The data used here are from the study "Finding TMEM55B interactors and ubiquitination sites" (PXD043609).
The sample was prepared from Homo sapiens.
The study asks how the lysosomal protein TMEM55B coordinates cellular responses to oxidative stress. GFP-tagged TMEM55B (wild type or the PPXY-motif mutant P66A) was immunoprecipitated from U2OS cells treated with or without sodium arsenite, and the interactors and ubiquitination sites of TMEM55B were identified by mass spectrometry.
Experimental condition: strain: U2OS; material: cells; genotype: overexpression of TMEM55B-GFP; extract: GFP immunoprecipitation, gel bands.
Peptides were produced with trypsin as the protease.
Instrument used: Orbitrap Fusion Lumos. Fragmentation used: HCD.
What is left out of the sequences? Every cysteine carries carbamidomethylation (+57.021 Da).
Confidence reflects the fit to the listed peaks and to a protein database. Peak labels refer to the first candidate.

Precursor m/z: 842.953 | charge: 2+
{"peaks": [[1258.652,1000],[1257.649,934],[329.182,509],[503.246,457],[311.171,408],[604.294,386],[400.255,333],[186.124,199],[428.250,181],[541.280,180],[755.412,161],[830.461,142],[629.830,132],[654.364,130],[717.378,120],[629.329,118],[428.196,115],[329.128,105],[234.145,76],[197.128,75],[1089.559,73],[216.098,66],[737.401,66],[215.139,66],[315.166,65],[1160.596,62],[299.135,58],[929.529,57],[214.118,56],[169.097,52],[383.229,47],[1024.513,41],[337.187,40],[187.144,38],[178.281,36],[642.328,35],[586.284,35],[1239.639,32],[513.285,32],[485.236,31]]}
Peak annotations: 169.097 [PA internal]; 186.124 [NV-CO internal]; 187.144 [a(2)]; 197.128 [b(2)-H2O]; 214.118 [NV internal]; 215.139 [b(2)]; 216.098 [TN internal]; 234.145 [y(2)]; 311.171 [b(3)-H2O]; 315.166 [TNV internal]; 329.128 [PAC internal]; 329.182 [b(3)]; 400.255 [a(4)]; 428.196 [VPAC internal]; 428.250 [b(4)]; 485.236 [y(5)-H2O]; 503.246 [y(5)]; 541.280 [PACVL internal]; 586.284 [y(6)-H2O]; 604.294 [y(6)]; 629.329 [y(12) 2+]; 629.830 [y(12) 2+ M+1]; 654.364 [PACVLI internal]; 717.378 [y(7)]; 830.461 [y(8)]; 929.529 [y(9)]; 1089.559 [y(10)]; 1160.596 [y(11)]; 1239.639 [y(12)-H2O]; 1257.649 [y(12)]; 1258.652 [y(12) M+1]
Sequence: LTNVPACVLITPGDSK 0.99
Modifications: only the fixed ones | Chemical formula: C73H125N19O24S | Theoretical neutral mass: 1683.8866 Da | Share of listed intensity explained: 92% | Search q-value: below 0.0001 | Observed mass: 1683.891 Da